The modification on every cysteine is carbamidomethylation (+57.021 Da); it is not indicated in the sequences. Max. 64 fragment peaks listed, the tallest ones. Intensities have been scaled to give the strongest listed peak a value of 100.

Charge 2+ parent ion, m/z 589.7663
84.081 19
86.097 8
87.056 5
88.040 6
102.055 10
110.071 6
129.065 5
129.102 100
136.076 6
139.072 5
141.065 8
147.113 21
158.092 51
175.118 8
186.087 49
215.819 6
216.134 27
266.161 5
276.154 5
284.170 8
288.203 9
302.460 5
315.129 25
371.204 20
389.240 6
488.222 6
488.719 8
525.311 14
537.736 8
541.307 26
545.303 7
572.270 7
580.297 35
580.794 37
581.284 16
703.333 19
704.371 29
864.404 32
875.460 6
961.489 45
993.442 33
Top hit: NAECYGISHK (0.99)
Modifications: only the fixed ones | Chemical formula: C49H75N15O17S | Precursor mass error: -0.5 ppm | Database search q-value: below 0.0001 | Protein match: Dumpy (A0A7M7QVF9) | Protein positions: 15609-15618 | Species: Nasonia vitripennis
Matched peaks:
129.102,y1-H2O
158.092,a2
186.087,b2
993.442,y8
864.404,y7
704.371,y6
541.307,y5
315.129,b3
147.113,y1
371.204,y3
84.081,imm(K-NH3)
102.055,imm(E)
86.097,imm(L/I)
284.170,y2
136.076,imm(Y)
488.222,y8-H2O^2
110.071,imm(H)
266.161,y2-H2O
87.056,a1

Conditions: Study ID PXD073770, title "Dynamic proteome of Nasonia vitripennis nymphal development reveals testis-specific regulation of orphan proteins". The material is from Nasonia vitripennis. enzyme=trypsin. The peptides were measured on Q Exactive HF.